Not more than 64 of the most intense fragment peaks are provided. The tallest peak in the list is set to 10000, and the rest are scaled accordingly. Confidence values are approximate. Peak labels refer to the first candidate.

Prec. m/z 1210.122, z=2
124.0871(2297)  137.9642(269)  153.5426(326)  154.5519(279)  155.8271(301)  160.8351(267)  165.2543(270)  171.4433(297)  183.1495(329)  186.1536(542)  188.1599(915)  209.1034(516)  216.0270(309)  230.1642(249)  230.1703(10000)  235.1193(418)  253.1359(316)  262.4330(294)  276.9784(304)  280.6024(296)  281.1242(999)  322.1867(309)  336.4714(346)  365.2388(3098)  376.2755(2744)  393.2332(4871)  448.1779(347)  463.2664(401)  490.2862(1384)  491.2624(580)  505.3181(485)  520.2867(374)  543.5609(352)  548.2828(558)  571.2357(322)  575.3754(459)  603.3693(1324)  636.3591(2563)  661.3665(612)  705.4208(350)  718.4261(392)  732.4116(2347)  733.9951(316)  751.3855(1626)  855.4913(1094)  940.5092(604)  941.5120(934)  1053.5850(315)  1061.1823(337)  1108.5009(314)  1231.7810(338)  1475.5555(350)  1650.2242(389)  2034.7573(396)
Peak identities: 376.2755 y1; 505.3181 y2; 636.3591 y3; 751.3855 y4; 393.2332 b1; 490.2862 b2; 603.3693 b3; 732.4116 b4; 365.2388 a1; 575.3754 a3; 230.1703 cleaved tag
Peptide: (+229.16)-YPIEHGIITNWDDMEK(+229.16) - secure, 99%
Chemical formula: C104[13C]8H169N23[15N]2O32S | Theoretical neutral mass: 2418.2295 Da | Share of listed intensity explained: 61% | Observed mass: 2418.229 Da | Residues the ladder does not order: H5-D12

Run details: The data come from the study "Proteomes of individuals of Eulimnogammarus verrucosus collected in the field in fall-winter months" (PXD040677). Experimental condition: organism: Eulimnogammarus verrucosus; material: whole body; setting: lake littoral, field collected. Digestion enzyme: trypsin. Spectrometer: Q Exactive HF. Peaks come from MaxQuant's processed lists, in which most multiply charged fragments are given as 1+.